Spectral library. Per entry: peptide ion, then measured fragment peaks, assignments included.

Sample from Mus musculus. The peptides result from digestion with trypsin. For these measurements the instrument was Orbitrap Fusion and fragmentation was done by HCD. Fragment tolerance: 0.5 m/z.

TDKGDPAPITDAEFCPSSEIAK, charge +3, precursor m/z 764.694
129.13,189 = y1-H2O
183.15,218
201.13,124 = y2-NH3
211.16,146
217.12,150 = b2
218.17,120 = y2
312.24,142
366.32,542 = y7++
391.86,383 = b8++
401.20,120
427.23,275
498.47,156
517.28,266 = b5
547.38,190 = y5 or b11-H2O++
556.43,174 = b11++
591.70,143 = b12++ or y11++
592.46,125
627.40,174
634.33,148 = y6
656.47,150 = b13++
685.34,999 = b7
686.34,352 = b7 13C
731.46,918 = y7
732.42,392 = y7 13C
834.42,697 = y8
835.42,384 = y8 13C
880.71,276
895.46,310 = b9
896.40,193 = b9 13C
938.77,123
981.51,826 = y9
982.48,459 = y9 13C
983.46,183
1110.50,386 = y10
1111.52,342
1112.51,143
1181.57,167 = y11
1182.57,204 = b12
1296.57,128 = y12
1311.58,164 = b13
Probability: 99%

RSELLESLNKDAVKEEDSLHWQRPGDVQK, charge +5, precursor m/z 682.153
129.09,276 = a1 or y1-H2O
130.04,101
132.14,109
147.08,119 = y1
226.08,179 = b2-H2O
243.17,281
373.19,103 = b3
374.24,115 = y3
486.34,277 = b4
487.28,79 = b4 13C
489.27,76 = y4
557.46,74 = y9++
559.29,151
560.35,160
599.42,217 = b5
643.50,244 = y6
670.96,287
673.43,149
675.55,216
679.11,999
726.20,188 = y12++
728.44,332 = b6
746.65,247 = y19+++
759.56,421
784.18,266
786.47,286
815.42,147 = b7
816.43,556
827.35,231 = y21+++
848.56,151
889.43,268
894.16,180 = y23+++
900.60,84 = a8
912.73,220 = y15++ or b16-H2O++
913.57,98
928.55,105 = b8
937.22,157 = y24+++
976.71,92 = y16++
1036.53,244
1123.53,538
Probability: 99%

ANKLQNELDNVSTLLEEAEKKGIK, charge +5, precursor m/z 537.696
129.12,331 = y1-H2O
147.12,125 = y1
186.13,146 = b2
187.15,244
199.16,111
215.17,233
230.12,186
243.17,156 = y2-NH3
244.10,116
284.11,202
299.06,109
317.28,145 = y3
343.16,131
427.33,170 = b4
442.55,107
445.29,133 = y4
507.52,203
514.00,175 = b9++
516.45,278 = y9++
555.37,177 = b5
572.83,412 = y10++
573.53,498 = y5
629.59,447 = y11++
630.45,184
680.11,641 = y12++
681.06,207
697.11,591
698.13,228
714.63,164 = b13++ or y13-H2O++
723.68,999 = y13++
724.55,332
773.57,160 = y7
798.47,113 = b7
902.55,191 = y8
903.60,121 = y8 13C
1026.53,115 = b9
1031.61,256 = y9
1032.63,185 = y9 13C
1144.64,160 = y10
1145.65,114 = y10 13C
Probability: 99%

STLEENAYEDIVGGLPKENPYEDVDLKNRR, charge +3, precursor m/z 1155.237
243.17,109
284.14,168 = b3-H2O
343.93,249 = y5++
431.28,100 = b4
450.89,246 = y7++
686.47,163 = y5
703.09,392 = y11++
745.38,161 = b7
760.26,258 = y12++
788.66,116
820.65,399
824.69,146 = y13++
862.27,105
874.41,129
937.25,999 = y15++
938.14,225
969.01,164 = y25+++
993.84,147 = y16++
1012.01,151 = y26+++
1022.28,204 = y17++
1050.82,973 = y18++
1051.66,194
1055.46,180
1092.85,511 = y28+++
1100.38,633 = y19++
1149.59,941 = prec-H2O+++
1150.32,622
1157.27,444
1164.84,482
1206.63,114
1214.42,432 = y21++
1215.36,177
1270.13,133 = y22-NH3++ or y22-H2O++
1278.90,598 = y22++
1279.76,260
1360.55,625 = y23++
1361.33,332
1395.97,240 = y24++
1396.83,105
1453.96,105
Probability: 99%